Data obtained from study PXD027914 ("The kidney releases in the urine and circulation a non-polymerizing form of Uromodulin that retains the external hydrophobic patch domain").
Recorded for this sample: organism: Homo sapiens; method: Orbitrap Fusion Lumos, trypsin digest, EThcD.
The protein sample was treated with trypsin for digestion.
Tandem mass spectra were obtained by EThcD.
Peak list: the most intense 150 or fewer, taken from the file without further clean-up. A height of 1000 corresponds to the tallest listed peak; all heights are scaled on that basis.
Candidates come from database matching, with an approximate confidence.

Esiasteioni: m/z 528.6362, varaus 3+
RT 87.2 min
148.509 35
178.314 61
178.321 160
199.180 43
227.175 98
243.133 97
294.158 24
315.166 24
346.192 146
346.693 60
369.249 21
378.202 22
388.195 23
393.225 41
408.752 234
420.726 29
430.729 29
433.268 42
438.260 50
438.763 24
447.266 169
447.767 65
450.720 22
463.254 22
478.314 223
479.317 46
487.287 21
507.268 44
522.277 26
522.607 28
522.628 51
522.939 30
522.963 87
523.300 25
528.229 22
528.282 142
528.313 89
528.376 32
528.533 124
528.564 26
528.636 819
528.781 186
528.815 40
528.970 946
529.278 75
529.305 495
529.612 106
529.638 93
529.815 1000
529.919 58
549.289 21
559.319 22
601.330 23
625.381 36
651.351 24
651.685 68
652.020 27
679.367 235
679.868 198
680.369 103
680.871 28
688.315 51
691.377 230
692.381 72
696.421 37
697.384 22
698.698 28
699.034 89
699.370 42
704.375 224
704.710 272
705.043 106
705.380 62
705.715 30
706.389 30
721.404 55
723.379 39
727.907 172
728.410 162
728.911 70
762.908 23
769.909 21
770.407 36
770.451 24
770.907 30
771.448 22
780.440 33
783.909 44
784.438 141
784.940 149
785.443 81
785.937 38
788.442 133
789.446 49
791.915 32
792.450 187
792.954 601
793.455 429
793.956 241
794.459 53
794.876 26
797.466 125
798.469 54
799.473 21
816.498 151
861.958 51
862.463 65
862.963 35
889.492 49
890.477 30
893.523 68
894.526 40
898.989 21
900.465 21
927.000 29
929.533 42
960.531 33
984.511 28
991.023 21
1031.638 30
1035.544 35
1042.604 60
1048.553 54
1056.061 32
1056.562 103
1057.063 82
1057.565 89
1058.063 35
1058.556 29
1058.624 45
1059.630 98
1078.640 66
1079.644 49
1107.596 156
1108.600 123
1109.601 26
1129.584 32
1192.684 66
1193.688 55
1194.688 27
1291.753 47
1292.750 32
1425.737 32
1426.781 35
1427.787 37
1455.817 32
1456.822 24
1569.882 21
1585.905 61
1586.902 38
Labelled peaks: 691.38 y6, 346.19 y6++, 679.37 y12++, 294.16 z2 +YK, 393.23 z3 +V, 507.27 z4 +N, 889.49 z8, 960.53 z9 +A, 1107.60 z10 +F, 227.18 b2 +LL, 893.52 b8, 447.27 b8++, 478.31 c4, 625.38 c5 +F, 696.42 c6 +A, 797.47 c7 +T, 1078.64 c10 +LPA, 1192.68 c11 +N, 1291.75 c12 +V, 727.91 c13++ +Y, 789.45 z7+H, 1108.60 z10+H, 438.26 b8-H2O++, 199.18 a2, 522.63 prec-H2O+++, 522.96 prec-NH3+++, 528.64 prec+++, 792.45 prec++, 346.69 y6++ M+1, 438.76 b8-H2O++ M+1, 447.77 b8++ M+1, 479.32 c4 M+1, 523.30 prec-NH3+++ M+1, 528.97 prec+++ M+1, 529.31 prec+++ M+2, 529.64 prec+++ M+3, 679.87 y12++ M+1, 680.37 y12++ M+2, 680.87 y12++ M+3, 692.38 y6 M+1, 728.41 c13++ M+1, 728.91 c13++ M+2, 798.47 c7 M+1, 799.47 c7 M+2, 894.53 b8 M+1, 1079.64 c10 M+1, 1109.60 z10+H M+1, 1193.69 c11 M+1, 1194.69 c11 M+2, 1292.75 c12 M+1
Potential peptides:
1. LLPHFATLPANVYK: 99%
PTMs: none | Formula: C77H118N18O18 | Monoisotopic mass: 1582.8871 Da | Mass error: -0.2 ppm | Backbone bonds with an ion: 10 of 13 | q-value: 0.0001 | Measured neutral mass: 1582.887 Da | Residues whose order the peaks leave open: P3-H4, P9-A10